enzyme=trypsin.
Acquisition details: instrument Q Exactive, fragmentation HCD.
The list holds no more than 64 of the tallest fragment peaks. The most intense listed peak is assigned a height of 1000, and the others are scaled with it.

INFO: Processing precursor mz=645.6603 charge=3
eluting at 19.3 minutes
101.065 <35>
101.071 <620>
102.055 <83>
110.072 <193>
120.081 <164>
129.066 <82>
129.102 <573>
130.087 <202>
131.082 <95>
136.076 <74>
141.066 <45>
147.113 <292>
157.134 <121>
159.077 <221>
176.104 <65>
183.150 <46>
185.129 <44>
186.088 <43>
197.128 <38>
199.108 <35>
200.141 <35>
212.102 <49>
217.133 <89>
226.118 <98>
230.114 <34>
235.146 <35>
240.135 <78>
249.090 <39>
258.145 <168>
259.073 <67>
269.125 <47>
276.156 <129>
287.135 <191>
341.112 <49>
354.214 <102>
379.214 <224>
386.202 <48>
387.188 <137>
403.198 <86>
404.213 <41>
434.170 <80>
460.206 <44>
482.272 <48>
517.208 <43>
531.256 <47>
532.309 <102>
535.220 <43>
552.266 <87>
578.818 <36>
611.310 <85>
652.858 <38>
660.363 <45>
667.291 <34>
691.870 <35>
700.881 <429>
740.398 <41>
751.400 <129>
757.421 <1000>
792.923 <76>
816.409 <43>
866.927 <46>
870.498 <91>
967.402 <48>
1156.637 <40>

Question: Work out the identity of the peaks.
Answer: 101.071 -> imm. Q | 102.055 -> imm. E | 120.081 -> imm. F | 129.102 -> y1-H2O | 130.087 -> y1-NH3 | 131.082 -> a2 | 141.066 -> b2-H2O | 147.113 -> y1 | 159.077 -> b2 | 186.088 -> int GQ | 199.108 -> int TP | 212.102 -> int TQ-H2O | 226.118 -> int PQ | 230.114 -> int TQ | 249.090 -> int M(+15.99)T | 258.145 -> y2-H2O | 269.125 -> b3-H2O | 276.156 -> y2 | 287.135 -> b3 | 354.214 -> int PQK | 379.214 -> y6++ | 386.202 -> y3-H2O | 387.188 -> y3-NH3 | 403.198 -> int TPFG | 404.213 -> y3 | 434.170 -> b4 | 482.272 -> int PQKQ | 517.208 -> b5-H2O | 531.256 -> int PFGTQ | 532.309 -> y4 | 535.220 -> b5 | 578.818 -> y10++ | 660.363 -> y5 | 691.870 -> y12-H2O++ | 700.881 -> y12++ | 740.398 -> y6-NH3 | 751.400 -> y13++ | 757.421 -> y6 | 816.409 -> y14-NH3++ | 870.498 -> y7 | 1156.637 -> y10

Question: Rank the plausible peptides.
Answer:
#1 TGQM(+15.99)TPFGTQIPQKQEK - secure

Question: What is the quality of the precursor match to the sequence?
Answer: Expected m/z 645.6595; deviation +1.2 ppm.

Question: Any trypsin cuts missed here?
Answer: 1, after K14.